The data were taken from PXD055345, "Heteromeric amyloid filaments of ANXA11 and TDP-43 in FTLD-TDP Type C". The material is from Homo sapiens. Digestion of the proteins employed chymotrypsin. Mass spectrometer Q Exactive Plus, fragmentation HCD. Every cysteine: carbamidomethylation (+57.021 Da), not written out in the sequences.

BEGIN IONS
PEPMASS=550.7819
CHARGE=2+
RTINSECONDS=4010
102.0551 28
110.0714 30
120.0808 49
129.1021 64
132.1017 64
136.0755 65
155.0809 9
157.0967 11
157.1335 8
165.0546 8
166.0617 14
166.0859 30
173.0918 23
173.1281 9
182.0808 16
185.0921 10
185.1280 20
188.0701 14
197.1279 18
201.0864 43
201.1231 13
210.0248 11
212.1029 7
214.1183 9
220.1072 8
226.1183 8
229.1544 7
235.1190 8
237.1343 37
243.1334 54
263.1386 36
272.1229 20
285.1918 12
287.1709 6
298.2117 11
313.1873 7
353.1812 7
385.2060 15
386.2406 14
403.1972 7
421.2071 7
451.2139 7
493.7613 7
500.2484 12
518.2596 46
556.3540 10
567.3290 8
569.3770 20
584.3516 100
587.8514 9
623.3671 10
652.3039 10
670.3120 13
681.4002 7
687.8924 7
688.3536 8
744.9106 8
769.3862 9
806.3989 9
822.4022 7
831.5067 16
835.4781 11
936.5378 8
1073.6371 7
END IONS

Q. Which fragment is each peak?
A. 102.0551 [imm(E)], 129.1021 [a2], 132.1017 [y1], 157.0967 [b2], 214.1183 [b3], 243.1334 [y2-18], 272.1229 [internal DGV], 285.1918 [a4], 313.1873 [b4], 652.3039 [b8-18], 670.3120 [b8], 769.3862 [b9], 822.4022 [b10-18]

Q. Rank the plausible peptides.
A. VGGVGQDGVAEL
Match probability: 99%

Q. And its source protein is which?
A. Immunoglobulin superfamily member 8 (IGSF8, Q969P0), residues 497 to 508.

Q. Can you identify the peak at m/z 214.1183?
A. m/z: 214.1183 | Ion: b3 | Description: the first 3 residues (VGG), charge 1+